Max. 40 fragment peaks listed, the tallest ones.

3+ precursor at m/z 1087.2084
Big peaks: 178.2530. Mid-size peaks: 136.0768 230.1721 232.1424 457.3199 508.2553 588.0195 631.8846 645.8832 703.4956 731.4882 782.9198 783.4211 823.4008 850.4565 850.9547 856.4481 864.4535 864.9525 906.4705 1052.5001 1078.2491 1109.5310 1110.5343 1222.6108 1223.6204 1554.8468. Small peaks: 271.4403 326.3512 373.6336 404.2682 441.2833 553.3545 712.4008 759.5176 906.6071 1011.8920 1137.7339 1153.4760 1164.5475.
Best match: (tmt)-SGK(tmt)PIYGEC(cam)GGYM(ox)YLGTQVTDFEGR
Estimated probability: 90%
Alternative assignments: nothing close
Mods: a TMT 6/10/11-plex tag on the N-terminus, a TMT 6/10/11-plex tag on K3, carbamidomethylation on C9 and oxidation on M13
Molecular formula: C138[13C]8H221N33[15N]2O45S2
Theoretical neutral mass: 3258.5731 Da
Backbone bonds with an ion: 10 of 24
Protein: Cobyrinate a,c-diamide synthase (cbiA, Q24Q43)
Position in protein: 357-381
Peak labels:
- 232.1424: y2
- 508.2553: y4
- 823.4008: y7
- 1052.5001: y9
- 1109.5310: y10
- 1222.6108: y11
- 731.4882: b3
- 645.8832: b8²⁺
- 782.9198: b11²⁺
- 864.4535: b12²⁺
- 703.4956: a3
- 136.0768: Y immonium
- 230.1721: tag ion
- 783.4211: b11²⁺+i
- 864.9525: b12²⁺+i
- 1110.5343: y10+i
- 1223.6204: y11+i

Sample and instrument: This sample is of Desulfitobacterium hafniense DCB-2 origin. Recorded for this sample: strain: DCB-2; material: cells; extract: OFF-Gel peptide fraction; fraction: 03. The enzyme used for digestion was trypsin. Run on Orbitrap Fusion Lumos, fragmented with HCD.